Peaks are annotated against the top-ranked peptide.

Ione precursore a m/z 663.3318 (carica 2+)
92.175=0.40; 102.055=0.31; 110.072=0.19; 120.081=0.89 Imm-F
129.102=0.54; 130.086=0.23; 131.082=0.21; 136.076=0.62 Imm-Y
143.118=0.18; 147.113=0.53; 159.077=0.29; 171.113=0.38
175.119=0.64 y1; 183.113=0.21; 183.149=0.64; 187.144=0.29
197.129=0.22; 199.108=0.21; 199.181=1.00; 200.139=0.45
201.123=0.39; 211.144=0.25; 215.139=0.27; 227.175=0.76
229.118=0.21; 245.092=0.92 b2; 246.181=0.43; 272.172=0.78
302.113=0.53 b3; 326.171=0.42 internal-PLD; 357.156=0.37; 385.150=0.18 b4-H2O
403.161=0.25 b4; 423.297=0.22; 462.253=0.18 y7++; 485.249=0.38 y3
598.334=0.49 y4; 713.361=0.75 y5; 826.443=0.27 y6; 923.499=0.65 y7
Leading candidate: FN(-nh3)GTPLDIFYR, 75%
Observed mass: 1324.649 Da

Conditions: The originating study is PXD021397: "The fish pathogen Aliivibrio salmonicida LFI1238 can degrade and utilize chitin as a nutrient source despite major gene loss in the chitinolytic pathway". The origin of the sample is Aliivibrio salmonicida LFI1238. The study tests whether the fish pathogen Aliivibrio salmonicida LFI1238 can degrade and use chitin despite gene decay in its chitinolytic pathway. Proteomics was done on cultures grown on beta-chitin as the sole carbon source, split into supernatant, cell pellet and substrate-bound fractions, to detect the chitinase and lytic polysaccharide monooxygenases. Experimental condition: strain: LFI1238; medium: minimal medium with 1% beta-chitin as sole carbon source; time: mid-exponential phase. Proteolytic enzyme: trypsin. The instrument was Q Exactive, and the fragmentation method was HCD.